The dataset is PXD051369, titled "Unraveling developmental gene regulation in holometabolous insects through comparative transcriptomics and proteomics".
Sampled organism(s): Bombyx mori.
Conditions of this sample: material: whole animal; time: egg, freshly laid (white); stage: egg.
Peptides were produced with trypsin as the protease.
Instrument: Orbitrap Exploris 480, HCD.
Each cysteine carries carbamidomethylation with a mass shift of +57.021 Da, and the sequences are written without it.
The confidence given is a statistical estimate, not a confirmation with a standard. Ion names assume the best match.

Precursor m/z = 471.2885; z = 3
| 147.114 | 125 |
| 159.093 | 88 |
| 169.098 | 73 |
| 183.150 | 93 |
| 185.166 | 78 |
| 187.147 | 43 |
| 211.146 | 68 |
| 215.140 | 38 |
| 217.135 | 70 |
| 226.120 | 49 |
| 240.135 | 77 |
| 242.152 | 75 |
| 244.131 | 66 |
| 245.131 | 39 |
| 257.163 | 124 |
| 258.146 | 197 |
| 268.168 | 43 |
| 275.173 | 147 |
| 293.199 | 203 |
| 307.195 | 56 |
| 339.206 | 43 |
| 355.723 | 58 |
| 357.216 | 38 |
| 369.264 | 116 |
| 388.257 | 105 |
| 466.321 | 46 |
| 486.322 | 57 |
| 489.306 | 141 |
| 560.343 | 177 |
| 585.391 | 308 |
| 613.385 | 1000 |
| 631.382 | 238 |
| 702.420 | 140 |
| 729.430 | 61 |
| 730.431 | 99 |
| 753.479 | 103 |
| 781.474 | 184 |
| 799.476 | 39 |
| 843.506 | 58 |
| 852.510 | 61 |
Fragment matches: y1+ 147.114, y2+ 275.173, y3+ 388.257, y4+ 489.306, y5+ 560.343, y6+ 631.382, y7+ 702.420, y8+ 799.476, b3+ 369.264, b4+ 466.321, b5+ 613.385, b5++ 307.195, b6++ 355.723, b7+ 781.474, b8+ 852.510, y2-H2O+ 257.163, y2-NH3+ 258.146, a2+ 185.166, a5+ 585.391, a7+ 753.479, int PA 169.098, int TL-CO 187.147, int TL 215.140, int PF-CO 217.135, int AAT-H2O 226.120, int PAA 240.135, int LQ 242.152, int AAT 244.131, int PF 245.131, int AATL 357.216
Potential peptides:
#1 VLRPFPAAATLQK	0.99
Modified residues: none; Elemental formula: C66H110N18O16; Precursor error: +6.3 ppm; Intensity explained: 83%; Bond coverage: 10 of 12; Precursor neutral mass: 1410.844 Da; Residues the ladder does not order: V1-R3